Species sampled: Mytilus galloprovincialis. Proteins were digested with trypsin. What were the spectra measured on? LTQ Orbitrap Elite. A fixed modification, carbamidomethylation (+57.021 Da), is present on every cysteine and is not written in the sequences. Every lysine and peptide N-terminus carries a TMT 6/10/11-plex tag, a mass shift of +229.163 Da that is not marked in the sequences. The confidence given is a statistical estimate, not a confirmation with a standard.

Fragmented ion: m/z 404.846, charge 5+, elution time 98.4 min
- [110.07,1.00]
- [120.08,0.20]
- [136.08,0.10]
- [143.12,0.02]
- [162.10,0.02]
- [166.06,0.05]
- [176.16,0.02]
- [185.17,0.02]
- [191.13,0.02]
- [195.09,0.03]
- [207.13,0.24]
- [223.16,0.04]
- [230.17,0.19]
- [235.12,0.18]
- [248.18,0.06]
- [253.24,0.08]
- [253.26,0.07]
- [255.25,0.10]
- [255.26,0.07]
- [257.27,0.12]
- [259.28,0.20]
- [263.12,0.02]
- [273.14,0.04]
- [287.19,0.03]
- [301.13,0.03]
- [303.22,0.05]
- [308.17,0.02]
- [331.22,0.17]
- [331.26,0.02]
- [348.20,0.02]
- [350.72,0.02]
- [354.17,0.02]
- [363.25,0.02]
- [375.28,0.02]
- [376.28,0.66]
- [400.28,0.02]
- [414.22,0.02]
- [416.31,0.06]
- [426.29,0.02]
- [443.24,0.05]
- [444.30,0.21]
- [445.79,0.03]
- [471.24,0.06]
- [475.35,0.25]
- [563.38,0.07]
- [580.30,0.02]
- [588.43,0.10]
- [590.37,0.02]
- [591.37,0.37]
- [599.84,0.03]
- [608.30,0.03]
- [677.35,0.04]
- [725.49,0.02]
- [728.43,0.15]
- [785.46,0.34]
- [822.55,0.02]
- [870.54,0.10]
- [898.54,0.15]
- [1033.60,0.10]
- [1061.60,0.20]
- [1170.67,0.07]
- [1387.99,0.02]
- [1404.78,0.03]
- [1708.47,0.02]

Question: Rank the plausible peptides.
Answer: TIFHGLYHPHLVK
Match confidence: almost certain, 99%
Competing matches: none found

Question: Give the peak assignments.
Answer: y1 +K at 376.28, y2 +V at 475.35, y3 +L at 588.43, y4 +H at 725.49, y4^2 at 363.25, y5 +P at 822.55, b1 +T at 331.22, b2 +I at 444.30, b3 +F at 591.37, b4 +H at 728.43, b5 +G at 785.46, b6 +L at 898.54, b7 +Y at 1061.60, b8^2 +H at 599.84, b2-18 at 426.29, a1 at 303.22, a2 at 416.31, a3 at 563.38, a6 at 870.54, HG internal at 195.09, HP-28 internal at 207.13, HP internal at 235.12, YH-28 internal at 273.14, YH internal at 301.13, HGL internal at 308.17, PHL internal at 348.20, LYH internal at 414.22, HGLY internal at 471.24, imm H at 110.07, imm F at 120.08, imm Y at 136.08, intact tag at 230.17